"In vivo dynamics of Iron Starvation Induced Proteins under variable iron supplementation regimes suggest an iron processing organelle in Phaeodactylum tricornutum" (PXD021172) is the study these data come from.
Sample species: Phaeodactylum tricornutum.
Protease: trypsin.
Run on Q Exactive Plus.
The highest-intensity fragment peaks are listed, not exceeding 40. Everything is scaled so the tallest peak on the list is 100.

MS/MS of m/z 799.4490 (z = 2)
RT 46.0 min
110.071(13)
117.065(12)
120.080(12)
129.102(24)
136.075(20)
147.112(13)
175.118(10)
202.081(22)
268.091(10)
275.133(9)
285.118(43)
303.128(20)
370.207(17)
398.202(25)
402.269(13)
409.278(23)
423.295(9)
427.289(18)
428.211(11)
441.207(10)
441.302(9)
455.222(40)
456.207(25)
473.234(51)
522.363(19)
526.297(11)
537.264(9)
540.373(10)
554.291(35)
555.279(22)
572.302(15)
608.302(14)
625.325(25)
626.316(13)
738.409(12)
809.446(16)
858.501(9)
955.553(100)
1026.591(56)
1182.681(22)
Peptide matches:
- [Carbamidomethyl]-SGTLGVAPGATNIALAK, 25%
Neutral mass: 1596.883 Da
Explained peaks: {"117.065": "a1", "129.102": "y1-H2O", "147.112": "y1", "202.081": "b2", "275.133": "a3", "285.118": "b3-H2O", "303.128": "b3", "398.202": "b4-H2O", "402.269": "y4", "441.207": "int. PGATN", "455.222": "b5-H2O", "473.234": "b5", "554.291": "b6-H2O", "572.302": "b6", "625.325": "b7-H2O", "858.501": "y9", "955.553": "y10", "1026.591": "y11", "1182.681": "y13"}